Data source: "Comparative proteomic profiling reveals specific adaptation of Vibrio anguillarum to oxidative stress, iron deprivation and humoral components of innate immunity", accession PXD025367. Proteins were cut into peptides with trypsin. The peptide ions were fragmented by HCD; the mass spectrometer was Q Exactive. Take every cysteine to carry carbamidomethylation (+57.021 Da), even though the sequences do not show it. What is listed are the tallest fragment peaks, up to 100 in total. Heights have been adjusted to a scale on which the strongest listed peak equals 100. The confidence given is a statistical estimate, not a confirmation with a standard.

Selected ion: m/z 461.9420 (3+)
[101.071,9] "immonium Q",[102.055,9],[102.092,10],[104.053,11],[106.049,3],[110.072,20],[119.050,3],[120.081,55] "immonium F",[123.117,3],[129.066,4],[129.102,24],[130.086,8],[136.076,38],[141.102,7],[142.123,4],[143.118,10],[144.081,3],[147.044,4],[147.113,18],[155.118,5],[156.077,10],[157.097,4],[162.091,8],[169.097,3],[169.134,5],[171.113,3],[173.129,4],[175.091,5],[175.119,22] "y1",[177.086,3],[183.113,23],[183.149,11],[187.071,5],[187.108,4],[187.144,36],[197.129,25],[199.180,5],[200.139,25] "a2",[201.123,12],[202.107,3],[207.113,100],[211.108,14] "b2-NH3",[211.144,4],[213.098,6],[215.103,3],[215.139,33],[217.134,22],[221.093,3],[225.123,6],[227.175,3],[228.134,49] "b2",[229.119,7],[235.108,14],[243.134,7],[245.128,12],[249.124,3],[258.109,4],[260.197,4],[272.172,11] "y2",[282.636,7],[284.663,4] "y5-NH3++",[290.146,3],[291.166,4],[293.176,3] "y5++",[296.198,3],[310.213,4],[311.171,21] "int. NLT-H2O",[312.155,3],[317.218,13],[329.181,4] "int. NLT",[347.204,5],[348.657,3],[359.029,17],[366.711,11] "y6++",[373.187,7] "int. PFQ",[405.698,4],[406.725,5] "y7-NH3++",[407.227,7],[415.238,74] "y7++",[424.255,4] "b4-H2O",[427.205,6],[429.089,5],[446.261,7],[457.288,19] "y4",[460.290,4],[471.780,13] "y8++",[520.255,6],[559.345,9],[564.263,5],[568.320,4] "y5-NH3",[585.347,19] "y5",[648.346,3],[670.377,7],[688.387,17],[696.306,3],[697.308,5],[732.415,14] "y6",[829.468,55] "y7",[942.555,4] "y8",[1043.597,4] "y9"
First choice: INLTIPFQGKPR (confidence 99%)
Elemental formula: C64H106N18O16 | Theoretical neutral mass: 1382.8034 Da | Error: +0.5 ppm | Share of listed intensity explained: 38% | Cleavages seen: 9 of 11 | Neutral mass: 1382.804 Da